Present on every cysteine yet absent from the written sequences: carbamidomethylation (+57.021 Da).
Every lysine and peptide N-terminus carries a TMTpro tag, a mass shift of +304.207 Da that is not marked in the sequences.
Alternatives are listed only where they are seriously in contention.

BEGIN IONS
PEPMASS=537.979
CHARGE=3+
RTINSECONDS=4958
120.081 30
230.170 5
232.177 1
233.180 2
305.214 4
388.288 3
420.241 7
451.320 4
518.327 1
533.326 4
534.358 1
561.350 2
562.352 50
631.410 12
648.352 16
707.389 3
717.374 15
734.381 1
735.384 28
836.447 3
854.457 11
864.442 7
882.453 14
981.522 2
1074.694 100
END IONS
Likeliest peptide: DIDSFVPT[-18.0106]K
Probability: 90%
Next best: n/a
Mods: dehydration on T8
Elemental formula: C62[13C]14H120N12[15N]4O21
Explained intensity: 49%
Bond coverage: 8 of 8
Observed mass: 1610.915 Da
Order not fixed by the main ion series: none
Peak assignments: 451.320 (y(1)), 534.358 (y(2)), 631.410 (y(3)), 420.241 (b(1)), 533.326 (b(2)), 648.352 (b(3)), 735.384 (b(4)), 882.453 (b(5)), 981.522 (b(6)), 717.374 (b(4)-H2O), 864.442 (b(5)-H2O), 707.389 (a(4)), 854.457 (a(5)), 120.081 (immonium F), 305.214 (intact tag)

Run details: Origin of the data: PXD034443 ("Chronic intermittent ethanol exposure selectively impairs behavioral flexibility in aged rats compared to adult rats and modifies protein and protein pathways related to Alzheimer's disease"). The analysed material came from Rattus norvegicus. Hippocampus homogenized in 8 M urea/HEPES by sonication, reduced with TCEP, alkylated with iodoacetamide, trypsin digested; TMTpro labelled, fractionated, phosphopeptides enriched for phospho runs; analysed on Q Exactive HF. The digest was prepared with trypsin. Analysis was carried out on Q Exactive HF.